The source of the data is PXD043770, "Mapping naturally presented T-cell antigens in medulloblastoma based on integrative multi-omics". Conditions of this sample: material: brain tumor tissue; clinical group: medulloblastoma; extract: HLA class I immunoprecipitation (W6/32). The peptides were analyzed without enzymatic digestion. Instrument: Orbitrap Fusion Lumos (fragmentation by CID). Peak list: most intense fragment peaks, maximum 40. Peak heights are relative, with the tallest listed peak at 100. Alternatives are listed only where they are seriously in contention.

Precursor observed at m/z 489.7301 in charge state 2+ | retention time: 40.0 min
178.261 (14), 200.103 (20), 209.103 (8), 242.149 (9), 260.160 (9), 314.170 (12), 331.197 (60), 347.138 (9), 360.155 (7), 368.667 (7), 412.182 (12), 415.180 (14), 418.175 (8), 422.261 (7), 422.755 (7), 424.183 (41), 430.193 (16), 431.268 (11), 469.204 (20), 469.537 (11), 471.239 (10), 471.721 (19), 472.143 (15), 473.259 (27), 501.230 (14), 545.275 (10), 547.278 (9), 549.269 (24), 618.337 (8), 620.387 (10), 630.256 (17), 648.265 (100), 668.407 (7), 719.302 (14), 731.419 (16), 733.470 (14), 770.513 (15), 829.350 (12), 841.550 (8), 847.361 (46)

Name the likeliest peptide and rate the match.
ETAQAM[+15.9949]AQL, probability 0.99

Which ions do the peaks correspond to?
648.265 b6; 331.197 y3; 847.361 b8; 549.269 y5; 200.103 AQ internal; 630.256 b6-H2O; 430.193 b4; 501.230 b5; 719.302 b7; 829.350 b8-H2O; 412.182 b4-H2O; 314.170 y3-NH3; 347.138 QAM[+15.9949] internal; 242.149 y2-H2O; 260.160 y2; 418.175 AQAM[+15.9949] internal
Probably mixed in: HAAKVILQV [z=2] - 209.103 b2; 620.387 b6; 733.470 b7; 770.513 y7; 841.550 y8